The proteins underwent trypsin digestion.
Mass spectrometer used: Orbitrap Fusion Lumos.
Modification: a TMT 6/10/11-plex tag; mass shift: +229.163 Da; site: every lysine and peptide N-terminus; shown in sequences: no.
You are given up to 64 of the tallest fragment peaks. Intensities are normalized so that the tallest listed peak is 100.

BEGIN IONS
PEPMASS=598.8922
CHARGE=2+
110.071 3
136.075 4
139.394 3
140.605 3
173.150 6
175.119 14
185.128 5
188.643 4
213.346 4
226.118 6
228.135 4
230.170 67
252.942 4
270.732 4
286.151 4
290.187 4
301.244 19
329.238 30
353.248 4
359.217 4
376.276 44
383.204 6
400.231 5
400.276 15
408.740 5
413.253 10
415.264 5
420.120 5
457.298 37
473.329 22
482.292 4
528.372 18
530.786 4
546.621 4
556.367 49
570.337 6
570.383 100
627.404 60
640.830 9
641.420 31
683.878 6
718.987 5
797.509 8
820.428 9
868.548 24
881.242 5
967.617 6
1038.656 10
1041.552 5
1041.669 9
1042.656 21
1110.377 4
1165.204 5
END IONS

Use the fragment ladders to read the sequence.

The neutral mass is 1195.770 Da for the 2+ precursor at m/z 598.8922.

y-ion series, C-terminus onward, starting at 19.018 (water plus a proton):
y1 376.276: +357.258 = K(+229.16)
y2 473.329: +97.053 = P
y3 570.383: +97.054 = P
y4 641.420: +71.037 = A
y 797.509: +156.089 = possibly R, or G + V (order not shown)
y 868.548: +71.039 = A
From the last y ion to the whole peptide (MH+): 328.23 = V with the terminal +229.16

Series: b; read from: N-terminus; start: a proton (1.007):
b1 329.238: +328.231 = V with the terminal +229.16
b2 400.276: +71.038 = A
b3 457.298: +57.022 = G
b4 556.367: +99.069 = V
b5 627.404: +71.037 = A
Beyond the last b ion, up to the whole peptide (MH+, less water): 551.36 = a gap, not read here

Sequence matched: VAGVAPPK (theoretical mass 1195.769 Da).

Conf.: 99%
Peak assignments:
* 570.383 = y3
* 230.170 = tag ion
* 627.404 = b5
* 556.367 = b4
* 376.276 = y1
* 457.298 = b3
* 641.420 = y4
* 329.238 = b1
* 868.548 = y7
* 473.329 = y2
* 301.244 = a1
* 528.372 = a4
* 400.276 = b2
* 797.509 = y6
* 228.135 = internal AGV